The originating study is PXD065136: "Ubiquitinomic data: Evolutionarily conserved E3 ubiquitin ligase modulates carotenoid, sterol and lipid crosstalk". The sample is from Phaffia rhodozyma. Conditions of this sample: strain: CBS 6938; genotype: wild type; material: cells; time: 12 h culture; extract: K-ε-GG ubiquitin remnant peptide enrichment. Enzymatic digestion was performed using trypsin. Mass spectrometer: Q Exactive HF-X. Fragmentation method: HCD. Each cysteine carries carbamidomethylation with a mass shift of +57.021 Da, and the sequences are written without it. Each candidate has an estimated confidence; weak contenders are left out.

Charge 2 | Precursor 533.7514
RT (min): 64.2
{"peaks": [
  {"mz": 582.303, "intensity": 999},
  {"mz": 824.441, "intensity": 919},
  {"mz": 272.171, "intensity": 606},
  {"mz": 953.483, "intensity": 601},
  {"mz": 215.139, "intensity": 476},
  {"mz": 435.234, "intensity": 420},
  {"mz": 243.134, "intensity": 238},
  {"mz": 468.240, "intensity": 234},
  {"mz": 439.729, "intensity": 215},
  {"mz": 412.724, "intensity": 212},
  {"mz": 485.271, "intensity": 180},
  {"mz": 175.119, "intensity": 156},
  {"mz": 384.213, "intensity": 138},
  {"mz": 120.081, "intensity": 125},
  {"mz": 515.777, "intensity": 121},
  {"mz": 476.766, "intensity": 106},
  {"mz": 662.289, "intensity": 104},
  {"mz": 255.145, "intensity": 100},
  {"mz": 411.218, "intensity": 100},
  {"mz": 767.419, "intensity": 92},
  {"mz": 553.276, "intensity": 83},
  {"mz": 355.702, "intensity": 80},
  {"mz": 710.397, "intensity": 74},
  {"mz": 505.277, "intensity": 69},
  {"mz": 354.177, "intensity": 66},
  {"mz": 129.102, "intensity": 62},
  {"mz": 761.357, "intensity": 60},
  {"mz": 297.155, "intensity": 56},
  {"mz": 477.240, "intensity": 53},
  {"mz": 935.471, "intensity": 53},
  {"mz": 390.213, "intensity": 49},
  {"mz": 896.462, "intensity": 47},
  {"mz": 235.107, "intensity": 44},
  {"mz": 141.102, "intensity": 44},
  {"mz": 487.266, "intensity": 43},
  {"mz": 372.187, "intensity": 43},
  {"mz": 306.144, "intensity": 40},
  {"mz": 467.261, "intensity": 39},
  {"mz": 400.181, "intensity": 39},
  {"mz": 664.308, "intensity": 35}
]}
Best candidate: TGFVGEWDR
ID confidence: strong
Elemental formula: C48H67N13O15; Bond coverage: 3 of 8; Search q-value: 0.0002; Protein's organism: Phaffia rhodozyma; Order not shown by the fragments: T1-F3, G5-D8
Ions assigned:
120.081 Imm-F
175.119 y1
306.144 b3
662.289 y5
761.357 y6